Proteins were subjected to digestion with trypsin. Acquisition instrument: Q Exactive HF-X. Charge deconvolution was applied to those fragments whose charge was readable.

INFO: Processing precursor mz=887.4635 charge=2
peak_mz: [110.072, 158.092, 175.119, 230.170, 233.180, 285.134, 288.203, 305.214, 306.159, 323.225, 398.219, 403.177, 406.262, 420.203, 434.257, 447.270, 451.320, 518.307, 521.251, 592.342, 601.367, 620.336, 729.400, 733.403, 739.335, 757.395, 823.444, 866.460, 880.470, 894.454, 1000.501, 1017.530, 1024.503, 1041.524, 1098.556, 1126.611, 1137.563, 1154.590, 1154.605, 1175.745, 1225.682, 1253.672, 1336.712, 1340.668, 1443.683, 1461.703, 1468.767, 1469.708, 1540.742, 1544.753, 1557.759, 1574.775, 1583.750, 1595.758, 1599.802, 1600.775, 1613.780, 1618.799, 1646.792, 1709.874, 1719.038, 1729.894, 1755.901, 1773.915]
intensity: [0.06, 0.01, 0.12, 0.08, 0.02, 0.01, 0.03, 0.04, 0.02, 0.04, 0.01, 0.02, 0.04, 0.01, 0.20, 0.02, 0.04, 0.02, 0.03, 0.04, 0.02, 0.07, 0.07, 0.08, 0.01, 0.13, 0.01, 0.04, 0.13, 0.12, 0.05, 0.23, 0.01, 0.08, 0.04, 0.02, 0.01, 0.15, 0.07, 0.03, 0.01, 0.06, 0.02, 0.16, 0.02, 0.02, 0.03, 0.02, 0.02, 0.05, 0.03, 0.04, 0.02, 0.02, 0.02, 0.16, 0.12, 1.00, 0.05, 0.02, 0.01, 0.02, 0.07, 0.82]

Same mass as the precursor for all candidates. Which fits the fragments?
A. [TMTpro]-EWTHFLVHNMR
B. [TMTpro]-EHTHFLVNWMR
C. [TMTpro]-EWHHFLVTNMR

Answer: C
Ion matches (b and y): 9 for A, 6 for B and 18 for C.

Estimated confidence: firm
Assigned peaks: 110.072 -> immonium H | 158.092 -> y_1-NH3 | 175.119 -> y_1 | 285.134 -> internal HF | 305.214 -> tag ion | 306.159 -> y_2 | 398.219 -> internal HFL | 403.177 -> y_3-NH3 | 406.262 -> a_1 | 420.203 -> y_3 | 434.257 -> b_1 | 521.251 -> y_4 | 592.342 -> a_2 | 620.336 -> b_2 | 729.400 -> a_3 | 733.403 -> y_6 | 757.395 -> b_3 | 866.460 -> a_4 | 880.470 -> y_7 | 894.454 -> b_4 | 1000.501 -> y_8-NH3 | 1017.530 -> y_8 | 1041.524 -> b_5 | 1126.611 -> a_6 | 1137.563 -> y_9-NH3 | 1154.590 -> y_9 | 1154.605 -> b_6 | 1225.682 -> a_7 | 1253.672 -> b_7 | 1336.712 -> b_8-H2O | 1340.668 -> y_10 | 1468.767 -> b_9 | 1599.802 -> b_10 | 1773.915 -> prec